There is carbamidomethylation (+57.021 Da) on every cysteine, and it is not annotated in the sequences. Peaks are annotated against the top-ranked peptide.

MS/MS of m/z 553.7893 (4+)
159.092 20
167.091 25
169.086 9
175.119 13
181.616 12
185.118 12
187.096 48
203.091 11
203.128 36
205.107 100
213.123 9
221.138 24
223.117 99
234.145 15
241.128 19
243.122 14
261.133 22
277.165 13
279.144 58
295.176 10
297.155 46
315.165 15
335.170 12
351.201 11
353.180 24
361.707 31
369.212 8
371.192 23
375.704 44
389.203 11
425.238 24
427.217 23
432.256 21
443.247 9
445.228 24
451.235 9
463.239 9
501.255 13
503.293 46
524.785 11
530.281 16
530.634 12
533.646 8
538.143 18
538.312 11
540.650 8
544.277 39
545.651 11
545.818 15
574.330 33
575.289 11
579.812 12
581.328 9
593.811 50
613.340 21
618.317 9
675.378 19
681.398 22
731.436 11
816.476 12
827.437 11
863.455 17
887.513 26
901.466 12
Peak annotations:
175.119: y1 +R
432.256: y4 +ASV
503.293: y5 +A
574.330: y6 +A
675.378: y7 +T
863.455: y9 +ST
223.117: b3^2 +CKR
901.466: b9
451.235: b9^2
544.277: b10^2 +W
593.811: b11^2 +V
315.165: internal TAAA
159.092: Imm-W
First choice: CKRTVAGGAWVYSTTAAASVR (confidence 0.99)
PTMs: only the fixed ones
Chemical formula: C95H154N30O29S
Calculated mass: 2211.1219 Da
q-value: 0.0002
From protein: Large ribosomal subunit protein eL43 (RpL37A, Q9VMU4)
Observed mass: 2211.128 Da
Order not fixed by the main ion series: C1-R3, T4-A9, S13-T14, A18-V20

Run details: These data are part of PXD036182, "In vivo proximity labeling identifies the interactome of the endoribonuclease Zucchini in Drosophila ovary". The sample was prepared from Drosophila melanogaster. Sample conditions: material: ovary; extract: streptavidin-enriched biotinylated peptides. Protein cleavage by trypsin. Mass spectrometer: Orbitrap Eclipse. Fragmentation method: HCD.